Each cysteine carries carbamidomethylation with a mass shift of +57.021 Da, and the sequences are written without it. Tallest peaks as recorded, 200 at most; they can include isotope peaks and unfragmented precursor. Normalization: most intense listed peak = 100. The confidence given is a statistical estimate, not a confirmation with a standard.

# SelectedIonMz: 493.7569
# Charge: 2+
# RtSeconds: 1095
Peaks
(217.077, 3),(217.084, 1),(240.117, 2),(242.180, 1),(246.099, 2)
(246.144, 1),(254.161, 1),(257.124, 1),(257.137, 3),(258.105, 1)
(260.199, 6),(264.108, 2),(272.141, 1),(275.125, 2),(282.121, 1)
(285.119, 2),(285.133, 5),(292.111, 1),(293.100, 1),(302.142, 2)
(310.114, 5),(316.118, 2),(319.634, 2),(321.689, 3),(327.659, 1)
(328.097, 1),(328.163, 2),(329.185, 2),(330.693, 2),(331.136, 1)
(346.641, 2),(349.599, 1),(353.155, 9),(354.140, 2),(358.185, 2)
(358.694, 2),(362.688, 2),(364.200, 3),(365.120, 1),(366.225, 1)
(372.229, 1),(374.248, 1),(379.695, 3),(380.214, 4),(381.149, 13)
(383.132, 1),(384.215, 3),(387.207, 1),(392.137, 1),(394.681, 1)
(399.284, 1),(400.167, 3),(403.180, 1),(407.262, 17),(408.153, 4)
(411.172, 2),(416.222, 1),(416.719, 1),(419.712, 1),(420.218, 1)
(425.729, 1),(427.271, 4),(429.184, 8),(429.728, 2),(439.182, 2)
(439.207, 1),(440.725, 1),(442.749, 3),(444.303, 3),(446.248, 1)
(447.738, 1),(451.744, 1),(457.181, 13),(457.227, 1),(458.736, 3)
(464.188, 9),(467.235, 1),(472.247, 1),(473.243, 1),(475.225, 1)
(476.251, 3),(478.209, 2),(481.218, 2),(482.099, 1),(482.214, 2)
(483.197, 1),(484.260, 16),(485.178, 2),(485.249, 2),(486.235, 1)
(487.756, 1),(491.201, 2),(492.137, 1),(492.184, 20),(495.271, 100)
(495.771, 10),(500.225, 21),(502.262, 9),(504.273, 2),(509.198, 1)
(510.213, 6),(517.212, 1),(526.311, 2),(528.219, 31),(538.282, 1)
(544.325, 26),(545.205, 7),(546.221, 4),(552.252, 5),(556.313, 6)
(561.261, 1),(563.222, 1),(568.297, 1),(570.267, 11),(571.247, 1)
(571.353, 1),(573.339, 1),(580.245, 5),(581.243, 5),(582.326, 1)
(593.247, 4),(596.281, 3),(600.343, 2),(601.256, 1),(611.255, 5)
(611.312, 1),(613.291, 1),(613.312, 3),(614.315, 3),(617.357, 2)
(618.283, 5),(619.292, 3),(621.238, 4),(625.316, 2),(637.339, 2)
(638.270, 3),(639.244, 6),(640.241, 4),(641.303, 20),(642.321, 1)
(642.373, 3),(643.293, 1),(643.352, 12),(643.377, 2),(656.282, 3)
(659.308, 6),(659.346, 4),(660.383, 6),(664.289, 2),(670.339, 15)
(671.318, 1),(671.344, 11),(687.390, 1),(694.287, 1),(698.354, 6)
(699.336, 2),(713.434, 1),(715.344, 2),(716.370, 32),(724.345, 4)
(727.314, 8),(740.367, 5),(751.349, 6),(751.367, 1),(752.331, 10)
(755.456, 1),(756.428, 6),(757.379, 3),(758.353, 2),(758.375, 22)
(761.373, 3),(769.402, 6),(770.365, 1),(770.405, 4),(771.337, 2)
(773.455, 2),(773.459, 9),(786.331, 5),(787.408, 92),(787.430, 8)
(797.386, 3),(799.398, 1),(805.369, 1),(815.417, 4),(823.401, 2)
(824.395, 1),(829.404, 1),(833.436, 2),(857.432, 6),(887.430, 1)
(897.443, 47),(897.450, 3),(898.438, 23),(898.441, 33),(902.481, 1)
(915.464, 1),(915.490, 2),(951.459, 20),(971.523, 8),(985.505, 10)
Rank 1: AQAGDHFLK
Probability: 99%
Chemical formula: C44H67N13O13; Theoretical neutral mass: 985.4981 Da; Precursor mass error: +1.1 ppm; Explained intensity: 24%; Measured neutral mass: 985.499 Da
Fragment matches:
787.408 y7
716.370 y6
544.325 y4
407.262 y3
457.181 int. GDHF
381.149 int. AGDH
727.314 b7
769.402 y7-H2O
260.199 y2
698.354 y6-H2O
552.252 a6
310.114 int. GDH
580.245 b6
770.405 y7-H2O iso1
659.346 y5
897.450 y8-H2O
485.249 prec-NH3++
526.311 y4-H2O
328.163 b4
699.336 y6-NH3
358.694 y6++
642.321 y5-NH3
563.222 b6-NH3
257.124 int. QAG
915.464 y8

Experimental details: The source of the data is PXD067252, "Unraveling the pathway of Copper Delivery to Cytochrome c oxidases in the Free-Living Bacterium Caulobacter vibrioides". The sample material stems from Caulobacter vibrioides NA1000. Conditions of this sample: strain: NA1000; material: whole cells. Cleaved with trypsin. The mass spectrometer was timsTOF Pro.